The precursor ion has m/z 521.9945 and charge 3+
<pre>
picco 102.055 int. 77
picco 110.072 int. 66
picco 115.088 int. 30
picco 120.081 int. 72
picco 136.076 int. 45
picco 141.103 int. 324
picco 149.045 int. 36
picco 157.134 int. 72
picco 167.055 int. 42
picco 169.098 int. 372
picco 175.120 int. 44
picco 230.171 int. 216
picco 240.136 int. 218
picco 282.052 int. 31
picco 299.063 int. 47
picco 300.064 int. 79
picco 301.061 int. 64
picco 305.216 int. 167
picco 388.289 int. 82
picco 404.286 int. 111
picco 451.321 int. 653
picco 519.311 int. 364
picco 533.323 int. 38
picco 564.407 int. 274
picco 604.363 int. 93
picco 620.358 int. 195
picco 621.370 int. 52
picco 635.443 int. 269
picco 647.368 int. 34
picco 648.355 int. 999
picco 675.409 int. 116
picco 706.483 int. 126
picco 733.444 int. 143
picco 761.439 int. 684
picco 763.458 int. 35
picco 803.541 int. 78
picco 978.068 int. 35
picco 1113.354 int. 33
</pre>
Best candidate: [+304.2071]-VDELPAALK[+304.2071]
ID confidence: 99%
PTMs: a TMTpro tag on the N-terminus and a TMTpro tag on K9
Molecular formula: C59[13C]14H124N12[15N]4O20
Share of listed intensity explained: 79%
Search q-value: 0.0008
From protein: Protein GOLM2 (Golm2, Q6P2L7)
Protein positions: 261-269
Species: Mus musculus
Residues whose order the peaks leave open: none
Explained peaks: [(102.055, "imm E"), (141.103, "int. PA-CO"), (169.098, "int. PA"), (240.136, "int. PAA"), (305.216, "whole tag"), (404.286, "b1"), (451.321, "y1"), (519.311, "b2"), (564.407, "y2"), (620.358, "a3"), (635.443, "y3"), (648.355, "b3"), (706.483, "y4"), (733.444, "a4"), (761.439, "b4"), (803.541, "y5")]

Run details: The sample comes from Mus musculus. The protein sample was treated with trypsin for digestion. Analysis was carried out on Orbitrap Fusion Lumos.